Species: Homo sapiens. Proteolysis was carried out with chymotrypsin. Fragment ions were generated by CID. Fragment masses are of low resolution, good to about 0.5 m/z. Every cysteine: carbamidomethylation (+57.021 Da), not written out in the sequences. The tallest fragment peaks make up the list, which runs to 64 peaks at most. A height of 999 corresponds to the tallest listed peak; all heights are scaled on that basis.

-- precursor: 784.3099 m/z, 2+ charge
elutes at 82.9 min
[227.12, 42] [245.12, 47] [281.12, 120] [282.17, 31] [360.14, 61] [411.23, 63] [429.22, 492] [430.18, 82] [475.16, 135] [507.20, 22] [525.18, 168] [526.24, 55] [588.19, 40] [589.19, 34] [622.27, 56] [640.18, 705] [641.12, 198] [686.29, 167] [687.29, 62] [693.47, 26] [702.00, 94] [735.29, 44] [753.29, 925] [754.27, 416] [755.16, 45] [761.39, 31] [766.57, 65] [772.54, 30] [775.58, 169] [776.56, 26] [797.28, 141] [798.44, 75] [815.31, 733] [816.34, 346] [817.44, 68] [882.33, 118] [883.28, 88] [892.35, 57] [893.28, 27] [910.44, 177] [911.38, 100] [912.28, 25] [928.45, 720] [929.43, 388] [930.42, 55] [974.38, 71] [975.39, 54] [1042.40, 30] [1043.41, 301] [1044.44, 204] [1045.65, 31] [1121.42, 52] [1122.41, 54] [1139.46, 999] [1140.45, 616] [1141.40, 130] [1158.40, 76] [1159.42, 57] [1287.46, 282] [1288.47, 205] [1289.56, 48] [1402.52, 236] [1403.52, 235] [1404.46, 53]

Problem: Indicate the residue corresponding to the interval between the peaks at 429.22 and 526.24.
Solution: Peak-to-peak difference 97.02; matches proline (P), residue mass 97.05.

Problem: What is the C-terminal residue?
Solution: F, phenylalanine.

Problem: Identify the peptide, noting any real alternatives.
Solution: TTPEPCELDDEDF
Confidence: 0.99
Close rivals: none in contention

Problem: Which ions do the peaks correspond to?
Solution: 281.12 y2, 411.23 b4-H2O, 429.22 b4, 430.18 b4 iso1, 507.20 y4-H2O, 525.18 y4, 526.24 b5, 622.27 y5-H2O, 640.18 y5, 641.12 y5 iso1, 686.29 b6, 687.29 b6 iso1, 735.29 y6-H2O, 753.29 y6, 754.27 y6 iso1, 775.58 precursor-H2O 2+, 797.28 b7-H2O, 798.44 b7-H2O iso1, 815.31 b7, 816.34 b7 iso1, 882.33 y7, 910.44 b8-H2O, 911.38 b8-H2O iso1, 928.45 b8, 929.43 b8 iso1, 1042.40 y8, 1043.41 b9, 1044.44 b9 iso1, 1121.42 y9-H2O, 1139.46 y9, 1140.45 y9 iso1, 1158.40 b10, 1159.42 b10 iso1, 1287.46 b11, 1288.47 b11 iso1, 1402.52 b12, 1403.52 b12 iso1

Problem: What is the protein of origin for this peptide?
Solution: Monocyte differentiation antigen CD14 (CD14, P08571), residues 20 to 32.

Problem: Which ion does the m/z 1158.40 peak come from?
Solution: m/z: 1158.40 | Ion: b10 | Description: the first 10 residues (TTPEPCELDD), charge 1+

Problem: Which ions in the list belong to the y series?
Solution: y2, y4, y5, y6, y7, y8 and y9.

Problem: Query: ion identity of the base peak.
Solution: The identity of the m/z 1139.46 peak is y9: the last 9 residues (PCELDDEDF), charge 1+.